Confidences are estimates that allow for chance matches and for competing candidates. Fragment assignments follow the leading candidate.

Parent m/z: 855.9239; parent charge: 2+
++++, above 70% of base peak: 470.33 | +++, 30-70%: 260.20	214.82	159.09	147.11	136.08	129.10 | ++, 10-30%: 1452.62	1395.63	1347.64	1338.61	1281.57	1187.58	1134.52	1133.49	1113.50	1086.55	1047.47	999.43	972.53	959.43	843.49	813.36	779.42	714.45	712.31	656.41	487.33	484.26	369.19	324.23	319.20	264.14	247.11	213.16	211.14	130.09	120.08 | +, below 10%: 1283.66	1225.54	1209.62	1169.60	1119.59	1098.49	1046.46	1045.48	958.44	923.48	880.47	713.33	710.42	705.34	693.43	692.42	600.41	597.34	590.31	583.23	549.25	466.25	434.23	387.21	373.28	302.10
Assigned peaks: y1 = 147.11; y2 = 260.20; y3 = 373.28; y4 = 487.33; y5 = 600.41; y6 = 714.45; y7 = 843.49; y8 = 972.53; y9 = 1119.59; y11 = 1347.64; y1-H2O = 129.10; y1-NH3 = 130.09; y11-CH4SO = 1283.66; Imm-Y = 136.08
What it could be:
* YSLNNM[Oxidation]EENINILK (0.99)
Modified residues: oxidation on M6
Chemical formula: C73H119N19O26S
Precursor error: +2.2 ppm
Share of listed intensity explained: 31%
Cleavages seen: 10 of 13
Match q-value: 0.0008
Protein's organism: Plasmodium falciparum
Measured neutral mass: 1709.833 Da

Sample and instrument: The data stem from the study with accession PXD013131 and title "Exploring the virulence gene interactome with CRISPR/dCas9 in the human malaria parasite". The material is from Plasmodium falciparum 3D7. Sample details: strain: 3D7. Digest: trypsin. Instrument: Q Exactive HF-X (fragmentation by HCD).